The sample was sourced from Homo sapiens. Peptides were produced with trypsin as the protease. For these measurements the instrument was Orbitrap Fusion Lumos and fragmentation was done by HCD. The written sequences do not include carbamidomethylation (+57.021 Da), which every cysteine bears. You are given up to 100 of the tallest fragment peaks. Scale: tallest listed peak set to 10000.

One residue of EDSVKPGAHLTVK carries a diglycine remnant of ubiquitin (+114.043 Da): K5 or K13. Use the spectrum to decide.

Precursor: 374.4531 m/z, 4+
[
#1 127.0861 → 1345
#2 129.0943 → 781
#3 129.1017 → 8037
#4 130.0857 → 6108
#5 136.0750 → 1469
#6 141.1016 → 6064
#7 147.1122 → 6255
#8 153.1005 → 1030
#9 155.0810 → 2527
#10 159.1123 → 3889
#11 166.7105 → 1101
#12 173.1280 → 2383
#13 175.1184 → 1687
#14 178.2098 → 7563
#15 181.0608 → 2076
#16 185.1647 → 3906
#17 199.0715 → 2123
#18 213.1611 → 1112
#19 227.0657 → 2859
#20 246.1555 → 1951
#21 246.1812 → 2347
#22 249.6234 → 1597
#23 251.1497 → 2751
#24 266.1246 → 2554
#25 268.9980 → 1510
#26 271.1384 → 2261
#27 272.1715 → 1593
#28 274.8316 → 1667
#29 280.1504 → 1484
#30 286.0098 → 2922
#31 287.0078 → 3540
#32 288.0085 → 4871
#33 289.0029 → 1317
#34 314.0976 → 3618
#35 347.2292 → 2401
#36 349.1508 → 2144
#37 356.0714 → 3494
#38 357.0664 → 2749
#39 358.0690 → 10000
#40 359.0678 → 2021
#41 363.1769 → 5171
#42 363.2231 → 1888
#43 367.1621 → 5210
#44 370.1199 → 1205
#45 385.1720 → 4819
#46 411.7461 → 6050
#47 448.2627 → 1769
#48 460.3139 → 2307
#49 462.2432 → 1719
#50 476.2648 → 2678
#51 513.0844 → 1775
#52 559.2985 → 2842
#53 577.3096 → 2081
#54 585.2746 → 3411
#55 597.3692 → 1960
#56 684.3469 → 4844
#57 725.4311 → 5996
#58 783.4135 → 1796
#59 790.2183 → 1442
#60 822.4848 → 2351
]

A modification at K5 accounts for y1 at 147.1122, y8++ at 411.7461 and y7 at 725.4311, whereas one at K13 does not. Answer: K5 (EDSVK[+114.0429]PGAHLTVK).

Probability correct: 99%
Explained peaks:
  147.1122 y1 +K
  246.1812 y2 +V
  347.2292 y3 +T
  460.3139 y4 +L
  597.3692 y5 +H
  725.4311 y7 +GA
  363.2231 y7++
  822.4848 y8 +P
  411.7461 y8++
  274.8316 y8+++
  129.1017 y1-H2O
  130.0857 y1-NH3
  227.0657 b2-H2O
  314.0976 b3-H2O
  266.1246 GAH internal
  363.1769 PGAH internal
  476.2648 PGAHL internal
  577.3096 PGAHLT internal